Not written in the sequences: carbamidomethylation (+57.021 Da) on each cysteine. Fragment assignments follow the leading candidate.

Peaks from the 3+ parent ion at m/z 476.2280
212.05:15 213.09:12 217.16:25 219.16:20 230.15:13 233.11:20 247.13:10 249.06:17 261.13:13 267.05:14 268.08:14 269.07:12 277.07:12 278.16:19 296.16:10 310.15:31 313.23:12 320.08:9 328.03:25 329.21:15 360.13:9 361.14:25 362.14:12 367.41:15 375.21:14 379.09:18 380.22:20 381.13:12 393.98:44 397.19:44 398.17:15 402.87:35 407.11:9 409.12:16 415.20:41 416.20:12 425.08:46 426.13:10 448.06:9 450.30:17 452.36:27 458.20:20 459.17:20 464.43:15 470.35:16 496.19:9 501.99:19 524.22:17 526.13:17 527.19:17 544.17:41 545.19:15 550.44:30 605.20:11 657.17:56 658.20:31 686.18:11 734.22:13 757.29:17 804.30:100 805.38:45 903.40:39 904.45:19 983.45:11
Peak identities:
ion	m/z
y(2)	278.16
y(3)	415.20
y(4)	544.17
y(5)	657.17
y(6)	804.30
y(6)++	402.87
y(7)	903.40
y(7)++	452.36
y(8)++	501.99
y(9)++	550.44
b(3)	328.03
b(4)	425.08
b(5)	524.22
y(3)-H2O	397.19
y(4)-NH3	527.19
b(4)-H2O	407.11
b(6)-H2O	605.20
a(5)	496.19
p-H2O+++	470.35
y(3) M+1	416.20
b(4) M+1	426.13
y(4) M+1	545.19
y(5) M+1	658.20
y(6) M+1	805.38
y(7) M+1	904.45
Potential peptides:
- DN(-17.03)DPVVFLEHMK [70%]
Precursor neutral mass: 1425.662 Da

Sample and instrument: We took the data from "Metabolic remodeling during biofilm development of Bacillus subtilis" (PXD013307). Sampled organism(s): Bacillus subtilis subsp. subtilis NCIB 3610 = ATCC 6051 = DSM 10. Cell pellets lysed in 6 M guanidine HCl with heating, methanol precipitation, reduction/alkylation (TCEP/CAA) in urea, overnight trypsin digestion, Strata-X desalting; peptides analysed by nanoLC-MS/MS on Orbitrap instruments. The digest was prepared with trypsin. The data were collected using HCD fragmentation. Fragments were measured at unit resolution, so match them within 0.5 m/z.